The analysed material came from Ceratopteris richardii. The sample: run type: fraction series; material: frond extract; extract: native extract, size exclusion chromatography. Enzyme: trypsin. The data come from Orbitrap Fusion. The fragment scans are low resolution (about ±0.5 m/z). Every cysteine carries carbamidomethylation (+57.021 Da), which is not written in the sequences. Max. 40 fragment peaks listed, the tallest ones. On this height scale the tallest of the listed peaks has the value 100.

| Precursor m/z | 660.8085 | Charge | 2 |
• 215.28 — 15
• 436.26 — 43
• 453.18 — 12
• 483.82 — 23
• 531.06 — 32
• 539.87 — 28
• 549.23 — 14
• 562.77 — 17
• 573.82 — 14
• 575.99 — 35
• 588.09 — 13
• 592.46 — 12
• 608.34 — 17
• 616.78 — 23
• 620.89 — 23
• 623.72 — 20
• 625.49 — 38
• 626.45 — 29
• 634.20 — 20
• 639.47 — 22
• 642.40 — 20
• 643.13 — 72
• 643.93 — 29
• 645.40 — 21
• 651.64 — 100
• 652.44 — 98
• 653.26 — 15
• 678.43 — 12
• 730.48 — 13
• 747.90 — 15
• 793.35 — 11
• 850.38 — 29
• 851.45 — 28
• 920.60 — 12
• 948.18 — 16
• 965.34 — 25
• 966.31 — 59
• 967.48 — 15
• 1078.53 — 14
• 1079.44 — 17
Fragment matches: precursor-H2O++ 651.64 | b6 643.13 | y3 436.26 | y4-H2O or y9-H2O++ 531.06 | b6 13C 643.93 | y7 850.38 | y9++ 539.87 | y8 965.34 | a2 215.28 | y4 549.23 | y9 1078.53 | b4-H2O 453.18 | y5 678.43 | y6 793.35
Assignment: ELIDGDEIM(+15.99)NR
How sure: 0.99
Elemental formula: C53H89N15O22S | From protein: Uncharacterized protein (KP509_34G055000, A0A8T2QK62) | Location: 5605-5615 | Taxon: Ceratopteris richardii | Precursor neutral mass: 1319.602 Da